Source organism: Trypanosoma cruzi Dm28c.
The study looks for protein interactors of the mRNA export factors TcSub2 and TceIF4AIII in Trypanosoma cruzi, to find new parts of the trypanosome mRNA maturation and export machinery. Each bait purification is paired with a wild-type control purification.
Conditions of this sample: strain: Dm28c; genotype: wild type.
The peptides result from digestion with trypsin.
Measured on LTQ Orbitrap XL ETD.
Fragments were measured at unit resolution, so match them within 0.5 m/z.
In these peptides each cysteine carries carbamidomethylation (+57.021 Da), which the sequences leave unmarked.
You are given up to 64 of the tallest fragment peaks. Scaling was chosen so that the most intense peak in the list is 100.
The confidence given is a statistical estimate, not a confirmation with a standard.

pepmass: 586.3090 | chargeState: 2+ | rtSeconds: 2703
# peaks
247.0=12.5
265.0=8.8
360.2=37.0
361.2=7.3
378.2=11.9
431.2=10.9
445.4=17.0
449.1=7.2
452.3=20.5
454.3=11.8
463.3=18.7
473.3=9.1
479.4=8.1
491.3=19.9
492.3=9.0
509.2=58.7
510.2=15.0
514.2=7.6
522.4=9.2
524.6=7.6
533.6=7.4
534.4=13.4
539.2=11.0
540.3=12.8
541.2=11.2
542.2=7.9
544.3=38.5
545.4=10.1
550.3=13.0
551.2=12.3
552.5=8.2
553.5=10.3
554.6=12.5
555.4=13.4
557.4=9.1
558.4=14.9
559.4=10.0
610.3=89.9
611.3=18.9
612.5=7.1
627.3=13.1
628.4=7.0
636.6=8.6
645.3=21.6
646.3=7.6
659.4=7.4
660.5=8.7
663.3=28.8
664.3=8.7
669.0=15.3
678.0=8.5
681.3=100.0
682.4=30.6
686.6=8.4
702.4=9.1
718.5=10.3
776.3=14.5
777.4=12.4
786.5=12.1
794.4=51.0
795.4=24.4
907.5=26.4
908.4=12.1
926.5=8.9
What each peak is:
452.3  y4+
509.2  y5+
610.3  y6+
681.3  y7+
794.4  y8+
907.5  y9+
454.3  y9++
265.0  b2+
378.2  b3+
491.3  b4+
776.3  y8-H2O+
247.0  b2-H2O+
360.2  b3-H2O+
473.3  b4-H2O+
544.3  b5-H2O+
645.3  b6-H2O+
702.4  b7-H2O+
463.3  a4+
663.3  b6+ or y7-H2O+
510.2  y5+ 13C
545.4  b5-H2O+ 13C
611.3  y6+ 13C
646.3  b6-H2O+ 13C
682.4  y7+ 13C
795.4  y8+ 13C
908.4  y9+ 13C
Putative IDs:
* YTILATGGYGR: confident, 99%
Modified residues: none; Matched intensity: 65%; Source protein: Succinate dehydrogenase [ubiquinone] flavoprotein subunit, mitochondrial (TCDM_06962, V5BFJ9); Neutral mass: 1170.603 Da